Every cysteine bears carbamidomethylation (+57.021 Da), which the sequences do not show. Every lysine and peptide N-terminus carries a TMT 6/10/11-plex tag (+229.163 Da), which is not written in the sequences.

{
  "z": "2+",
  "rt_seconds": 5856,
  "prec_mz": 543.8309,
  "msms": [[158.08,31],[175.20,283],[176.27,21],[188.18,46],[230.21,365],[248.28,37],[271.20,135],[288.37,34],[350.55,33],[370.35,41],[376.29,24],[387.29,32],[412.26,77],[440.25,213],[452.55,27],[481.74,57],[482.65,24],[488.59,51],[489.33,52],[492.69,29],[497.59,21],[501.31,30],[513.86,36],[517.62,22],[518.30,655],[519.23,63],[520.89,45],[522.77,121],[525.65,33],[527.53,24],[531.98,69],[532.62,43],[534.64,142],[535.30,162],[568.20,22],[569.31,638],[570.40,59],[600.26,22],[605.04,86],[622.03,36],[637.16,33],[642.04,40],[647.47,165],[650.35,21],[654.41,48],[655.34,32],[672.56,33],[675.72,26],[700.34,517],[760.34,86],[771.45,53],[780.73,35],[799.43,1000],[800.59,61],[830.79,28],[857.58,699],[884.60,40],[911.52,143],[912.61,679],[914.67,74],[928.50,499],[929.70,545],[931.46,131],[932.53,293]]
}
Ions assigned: 175.20 -> y1, 387.29 -> y3, 518.30 -> y4, 647.47 -> y5, 760.34 -> y6, 440.25 -> b2, 569.31 -> b3, 700.34 -> b4, 799.43 -> b5, 912.61 -> b6, 158.08 -> y1-NH3, 271.20 -> y2-NH3, 501.31 -> y4-NH3, 412.26 -> a2, 771.45 -> a5, 534.64 -> prec-H2O++, 519.23 -> y4 isotope, 570.40 -> b3 isotope, 800.59 -> b5 isotope
Interpretation: PIEMVIR 99%
Molecular formula: C46[13C]4H88N11[15N]O12S
Calculated mass: 1085.6470 Da
Mass error: +0.2 ppm
Matched intensity: 53%
Backbone bonds with an ion: 6 of 6
Observed mass: 1085.647 Da
Order not fixed by the main ion series: none

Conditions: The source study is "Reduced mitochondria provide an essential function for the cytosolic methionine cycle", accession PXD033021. The sample analysed here came from Paratrimastix pyriformis. Sample details: material: cells; tmt channels: differential centrifugation subcellular fractions (LOPIT). Cleaved with trypsin. For these measurements the instrument was Orbitrap Fusion and fragmentation was done by CID. MS2 resolution: low (0.5 m/z tolerance).